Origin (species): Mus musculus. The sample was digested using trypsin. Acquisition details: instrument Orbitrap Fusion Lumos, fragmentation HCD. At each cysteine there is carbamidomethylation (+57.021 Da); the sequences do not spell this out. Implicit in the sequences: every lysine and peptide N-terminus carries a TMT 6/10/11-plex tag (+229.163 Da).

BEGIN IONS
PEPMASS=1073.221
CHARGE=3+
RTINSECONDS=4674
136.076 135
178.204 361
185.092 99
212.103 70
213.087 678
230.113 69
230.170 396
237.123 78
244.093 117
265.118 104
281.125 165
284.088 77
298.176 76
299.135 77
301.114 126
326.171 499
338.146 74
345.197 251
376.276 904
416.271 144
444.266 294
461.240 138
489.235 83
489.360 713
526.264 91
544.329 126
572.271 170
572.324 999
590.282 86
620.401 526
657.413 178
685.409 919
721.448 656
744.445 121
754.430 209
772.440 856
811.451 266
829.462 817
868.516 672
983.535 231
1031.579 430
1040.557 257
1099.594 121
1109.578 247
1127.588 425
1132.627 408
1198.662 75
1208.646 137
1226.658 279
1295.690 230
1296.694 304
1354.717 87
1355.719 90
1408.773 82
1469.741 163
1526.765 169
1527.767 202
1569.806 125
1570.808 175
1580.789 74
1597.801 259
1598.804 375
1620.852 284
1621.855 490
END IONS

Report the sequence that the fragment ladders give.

The precursor, m/z 1073.221 with charge state 3+, has neutral mass 3216.641 Da.

y series from the C-terminal end, starting value H2O + H+ (19.018):
y1 376.276: +357.258 = K(+229.16)
y2 489.360: +113.084 = L/I
y3 620.401: +131.041 = M
y4 721.448: +101.047 = T
y5 868.516: +147.068 = F
y6 1031.579: +163.063 = Y
y7 1132.627: +101.048 = T
y8 1295.690: +163.063 = Y
y9 1408.773: +113.083 = L/I
y11 1620.852: +212.079 = a gap consistent with D + P
Spacing between the final y ion and MH+: 1596.80 = a gap, left open

b series, N-terminal residue first, counted from a proton (1.007):
b1 345.197: +344.190 = D with the terminal +229.16
b2 444.266: +99.069 = V
b3 572.324: +128.058 = Q
b4 685.409: +113.085 = L/I
b5 772.440: +87.031 = S
b6 829.462: +57.022 = G
b8 983.535: +154.073 = a gap consistent with G + P
b9 1040.557: +57.022 = G
b10 1127.588: +87.031 = S
b11 1226.658: +99.070 = V
b12 1354.717: +128.059 = Q
b13 1469.741: +115.024 = D
b14 1526.765: +57.024 = G
b15 1597.801: +71.036 = A

Reading, N- to C-terminus: DVQLSG[154.073]GSVQDGA[212.079]LYTYFTMLK (unresolved stretches are given as masses). Any L could be I.

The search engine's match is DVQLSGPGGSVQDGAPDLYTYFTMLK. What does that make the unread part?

154.073 Da is PG, whose residues add up to 154.074.
212.079 Da is PD, whose residues add up to 212.080.
Calculated mass 3216.642 Da; observed 3216.641 Da.

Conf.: 99%
Fragment ions:
136.08	imm. Y
185.09	PD-CO internal
212.10	GPG internal
213.09	PD internal
230.17	cleaved tag
237.12	YT-CO internal
244.09	QD internal
265.12	YT internal
299.14	SGPG internal
301.11	QDG internal
326.17	PDL internal
345.20	b1
376.28	y1
416.27	a2
444.27	b2
489.24	PDLY internal
489.36	y2
526.26	PGGSVQ internal
544.33	a3
572.32	b3
590.28	PDLYT internal
620.40	y3
657.41	a4
685.41	b4
721.45	y4
744.45	a5
754.43	b5-H2O
772.44	b5
811.45	b6-H2O
829.46	b6
868.52	y5
983.54	b8
1031.58	y6
1040.56	b9
1099.59	a10
1109.58	b10-H2O
1127.59	b10
1132.63	y7
1198.66	a11
1208.65	b11-H2O
1226.66	b11
1295.69	y8
1296.69	y8 isotope
1354.72	b12
1355.72	b12 isotope
1408.77	y9
1469.74	b13
1526.77	b14
1527.77	b14 isotope
1569.81	a15
1570.81	a15 isotope
1580.79	b15-NH3
1597.80	b15
1598.80	b15 isotope
1620.85	y11
1621.86	y11 isotope